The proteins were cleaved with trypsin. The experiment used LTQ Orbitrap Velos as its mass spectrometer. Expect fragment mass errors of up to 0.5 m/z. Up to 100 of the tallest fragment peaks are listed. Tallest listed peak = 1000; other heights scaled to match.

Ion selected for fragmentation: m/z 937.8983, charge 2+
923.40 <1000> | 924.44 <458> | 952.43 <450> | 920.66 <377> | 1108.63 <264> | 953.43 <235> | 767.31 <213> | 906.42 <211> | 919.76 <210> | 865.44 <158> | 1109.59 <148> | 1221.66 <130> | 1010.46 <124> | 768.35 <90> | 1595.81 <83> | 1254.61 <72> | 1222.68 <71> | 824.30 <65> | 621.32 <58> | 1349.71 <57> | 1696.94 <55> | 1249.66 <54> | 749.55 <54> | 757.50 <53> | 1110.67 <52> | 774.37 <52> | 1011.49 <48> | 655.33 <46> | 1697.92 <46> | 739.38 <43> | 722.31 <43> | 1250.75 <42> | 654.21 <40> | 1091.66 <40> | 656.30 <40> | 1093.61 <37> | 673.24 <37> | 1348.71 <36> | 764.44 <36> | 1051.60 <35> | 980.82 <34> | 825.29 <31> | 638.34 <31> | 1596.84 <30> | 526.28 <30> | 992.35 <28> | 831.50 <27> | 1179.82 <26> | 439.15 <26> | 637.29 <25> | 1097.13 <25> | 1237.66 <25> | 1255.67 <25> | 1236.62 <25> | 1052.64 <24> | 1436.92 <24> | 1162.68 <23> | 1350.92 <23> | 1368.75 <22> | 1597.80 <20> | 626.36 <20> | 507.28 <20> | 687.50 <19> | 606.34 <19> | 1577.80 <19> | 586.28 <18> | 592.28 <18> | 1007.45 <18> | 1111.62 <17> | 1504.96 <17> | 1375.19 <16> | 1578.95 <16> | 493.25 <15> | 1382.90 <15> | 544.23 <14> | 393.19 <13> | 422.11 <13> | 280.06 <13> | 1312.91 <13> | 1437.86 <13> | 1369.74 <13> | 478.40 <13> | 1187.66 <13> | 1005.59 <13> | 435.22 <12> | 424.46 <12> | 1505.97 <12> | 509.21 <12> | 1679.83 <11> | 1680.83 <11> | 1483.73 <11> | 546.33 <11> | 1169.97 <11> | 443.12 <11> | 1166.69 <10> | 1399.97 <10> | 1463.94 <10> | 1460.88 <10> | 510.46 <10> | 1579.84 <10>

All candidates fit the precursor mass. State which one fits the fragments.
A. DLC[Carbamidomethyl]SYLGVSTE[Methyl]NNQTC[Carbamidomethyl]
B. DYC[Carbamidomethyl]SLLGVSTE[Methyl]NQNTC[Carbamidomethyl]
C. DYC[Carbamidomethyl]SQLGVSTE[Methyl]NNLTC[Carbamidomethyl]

Answer: C
Matched b and y ions by option: 5 for A, 9 for B and 24 for C.

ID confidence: high
Fragment ions: {"507.28": "y4", "621.32": "y5", "764.44": "y6", "865.44": "y7", "952.43": "y8", "1051.60": "y9", "1108.63": "y10", "1221.66": "y11", "1349.71": "y12", "439.15": "b3", "526.28": "b4", "654.21": "b5", "767.31": "b6", "824.30": "b7", "923.40": "b8", "1010.46": "b9", "1254.61": "b11", "1368.75": "b12", "1595.81": "b14", "1696.94": "b15", "637.29": "b5-17", "906.42": "b8-17", "1093.61": "b10-18", "1236.62": "b11-18", "1237.66": "b11-17", "739.38": "a6", "768.35": "b6+i", "825.29": "b7+i", "924.44": "b8+i", "953.43": "y8+i", "1011.49": "b9+i", "1052.64": "y9+i", "1109.59": "y10+i", "1222.68": "y11+i", "1255.67": "b11+i", "1369.74": "b12+i", "1697.92": "b15+i"}